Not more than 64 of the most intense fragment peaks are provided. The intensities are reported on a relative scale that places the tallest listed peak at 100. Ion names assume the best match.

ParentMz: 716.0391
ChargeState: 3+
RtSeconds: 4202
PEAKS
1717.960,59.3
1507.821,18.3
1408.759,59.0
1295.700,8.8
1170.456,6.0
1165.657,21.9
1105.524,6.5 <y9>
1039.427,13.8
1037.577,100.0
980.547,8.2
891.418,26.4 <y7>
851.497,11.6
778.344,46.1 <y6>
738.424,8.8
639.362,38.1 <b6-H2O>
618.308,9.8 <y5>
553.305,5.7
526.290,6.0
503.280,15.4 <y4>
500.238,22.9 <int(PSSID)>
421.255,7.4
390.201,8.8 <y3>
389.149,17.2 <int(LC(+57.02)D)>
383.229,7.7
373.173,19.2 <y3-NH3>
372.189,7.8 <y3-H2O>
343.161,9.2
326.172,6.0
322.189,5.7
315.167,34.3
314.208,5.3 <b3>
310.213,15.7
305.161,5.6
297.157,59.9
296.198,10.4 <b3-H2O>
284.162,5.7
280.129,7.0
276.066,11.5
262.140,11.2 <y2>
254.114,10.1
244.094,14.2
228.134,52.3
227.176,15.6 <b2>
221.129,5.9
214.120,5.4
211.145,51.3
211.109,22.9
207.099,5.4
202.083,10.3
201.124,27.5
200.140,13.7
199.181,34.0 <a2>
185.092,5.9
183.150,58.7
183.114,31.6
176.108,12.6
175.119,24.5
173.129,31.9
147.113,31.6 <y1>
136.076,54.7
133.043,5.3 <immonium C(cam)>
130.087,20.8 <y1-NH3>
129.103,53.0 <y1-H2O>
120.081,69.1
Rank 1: LLSITEPSSIDVLC(+57.02)DIQDK (0.99)
Modifications: carbamidomethylation on C14
Chemical formula: C92H156N22O34S
Theoretical neutral mass: 2145.0875 Da
Precursor mass error: +3.7 ppm
Matched intensity: 29%
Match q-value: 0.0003
From protein: Acetyltransferase (GNAT) domain protein (TPHV1_420005, A0A0B7GVK6)
Position in protein: 156-174
Measured neutral mass: 2145.095 Da
Probable second peptide in the scan: LNSLPIVNEKGELVAFVFR, charge 3, m/z 715.74; its peaks: y1 175.119, b2 228.134, b3 315.167, y2 322.189, y3 421.255, b8 851.497, b9 980.547, y9 1037.577, b11 1165.657, y12 1408.759, y13 1507.821, y15 1717.960

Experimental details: The sample: material: cell pellet. Digested with trypsin. The data come from Q Exactive.